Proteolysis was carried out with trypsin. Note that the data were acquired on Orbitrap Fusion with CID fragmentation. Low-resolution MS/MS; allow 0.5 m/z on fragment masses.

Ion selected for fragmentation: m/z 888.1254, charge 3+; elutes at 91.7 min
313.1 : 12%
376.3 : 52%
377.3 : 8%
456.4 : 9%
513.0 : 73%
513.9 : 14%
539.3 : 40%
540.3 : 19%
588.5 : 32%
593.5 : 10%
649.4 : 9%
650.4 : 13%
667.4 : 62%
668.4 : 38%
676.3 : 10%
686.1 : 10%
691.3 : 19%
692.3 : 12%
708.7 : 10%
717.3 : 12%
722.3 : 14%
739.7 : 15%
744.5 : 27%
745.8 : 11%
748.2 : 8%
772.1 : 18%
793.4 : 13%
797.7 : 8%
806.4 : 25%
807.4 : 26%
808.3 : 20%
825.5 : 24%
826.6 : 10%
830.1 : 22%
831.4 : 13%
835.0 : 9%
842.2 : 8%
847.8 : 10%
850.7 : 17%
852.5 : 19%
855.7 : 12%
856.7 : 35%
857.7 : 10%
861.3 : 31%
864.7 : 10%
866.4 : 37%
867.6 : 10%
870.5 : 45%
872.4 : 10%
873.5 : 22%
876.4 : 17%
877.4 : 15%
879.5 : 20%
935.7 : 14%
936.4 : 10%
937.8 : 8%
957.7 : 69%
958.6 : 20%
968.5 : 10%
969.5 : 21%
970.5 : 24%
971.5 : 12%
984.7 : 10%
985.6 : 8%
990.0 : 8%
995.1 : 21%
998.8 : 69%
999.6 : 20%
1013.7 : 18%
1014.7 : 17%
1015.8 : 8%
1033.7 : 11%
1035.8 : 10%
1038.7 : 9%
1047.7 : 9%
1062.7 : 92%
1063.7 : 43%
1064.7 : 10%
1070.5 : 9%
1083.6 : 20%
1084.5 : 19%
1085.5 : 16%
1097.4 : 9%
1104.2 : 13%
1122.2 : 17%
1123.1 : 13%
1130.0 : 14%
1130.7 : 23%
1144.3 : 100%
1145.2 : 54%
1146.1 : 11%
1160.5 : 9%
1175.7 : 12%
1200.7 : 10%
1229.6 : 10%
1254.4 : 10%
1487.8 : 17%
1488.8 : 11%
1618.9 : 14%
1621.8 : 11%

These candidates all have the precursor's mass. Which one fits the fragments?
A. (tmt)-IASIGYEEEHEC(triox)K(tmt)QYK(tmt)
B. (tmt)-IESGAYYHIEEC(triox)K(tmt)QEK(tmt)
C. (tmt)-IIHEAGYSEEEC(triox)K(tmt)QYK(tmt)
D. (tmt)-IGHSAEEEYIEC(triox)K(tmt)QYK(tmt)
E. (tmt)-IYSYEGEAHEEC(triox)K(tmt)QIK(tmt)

Pick C, (tmt)-IIHEAGYSEEEC(triox)K(tmt)QYK(tmt). How many b and y ions does each candidate match? 13 for A, 7 for B, 25 for C, 16 for D and 8 for E.

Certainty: 0.90
Fragment ions: 376.3 -> y1 | 377.3 -> y1 M+1 | 456.4 -> b2 | 513.0 -> y4^2 | 539.3 -> y2 | 540.3 -> y2 M+1 | 588.5 -> y5^2 | 593.5 -> b3 | 649.4 -> y3-18 | 650.4 -> y3-17 | 667.4 -> y3 | 722.3 -> b4 | 744.5 -> b11^2 | 793.4 -> b5 | 825.5 -> y9^2 | 850.7 -> b6 | 935.7 -> y11^2 | 998.8 -> b13^2 | 1013.7 -> b7 | 1035.8 -> y13^2 | 1062.7 -> b14^2 | 1104.2 -> y14^2 | 1144.3 -> b15^2 | 1160.5 -> y15^2 | 1175.7 -> y5 | 1229.6 -> b9 | 1487.8 -> b11 | 1488.8 -> b11 M+1